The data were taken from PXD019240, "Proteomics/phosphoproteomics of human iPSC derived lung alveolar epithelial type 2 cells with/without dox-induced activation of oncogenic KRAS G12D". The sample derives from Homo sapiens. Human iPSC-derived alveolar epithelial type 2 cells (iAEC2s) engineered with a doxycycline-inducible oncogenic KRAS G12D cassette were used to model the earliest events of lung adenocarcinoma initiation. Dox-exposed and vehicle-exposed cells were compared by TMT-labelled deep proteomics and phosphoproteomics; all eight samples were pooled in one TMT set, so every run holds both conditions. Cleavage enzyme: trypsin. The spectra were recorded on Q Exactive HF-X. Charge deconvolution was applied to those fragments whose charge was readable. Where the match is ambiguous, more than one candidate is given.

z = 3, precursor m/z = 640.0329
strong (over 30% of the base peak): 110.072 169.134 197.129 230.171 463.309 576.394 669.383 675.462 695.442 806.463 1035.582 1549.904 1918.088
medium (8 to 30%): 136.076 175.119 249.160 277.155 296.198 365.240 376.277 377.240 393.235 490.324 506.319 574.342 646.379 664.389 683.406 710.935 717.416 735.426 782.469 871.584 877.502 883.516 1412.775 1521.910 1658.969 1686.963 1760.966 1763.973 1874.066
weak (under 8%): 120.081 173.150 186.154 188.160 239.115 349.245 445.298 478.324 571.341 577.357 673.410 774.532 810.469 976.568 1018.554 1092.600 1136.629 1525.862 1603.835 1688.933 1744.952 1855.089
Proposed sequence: (+229.16)-YLYLTPQDYK(+229.16)R
Confidence: confident, 99%
Formula: C85[13C]8H142N18[15N]2O23
Theoretical neutral mass: 1917.0766 Da
Cleavages seen: 8 of 10
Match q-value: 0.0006
Observed mass: 1917.077 Da
Residues the ladder does not order: P6-Q7, Y9-K10
Fragment matches:
175.119: y_1
695.442: y_3
810.469: y_4
1035.582: y_6
1136.629: y_7
1412.775: y_9
1525.862: y_10
393.235: b_1
506.319: b_2
669.383: b_3
782.469: b_4
883.516: b_5
1018.554: y_6-17
365.240: a_1
478.324: a_2
1918.088: precursor
136.076: Imm-Y
230.171: intact tag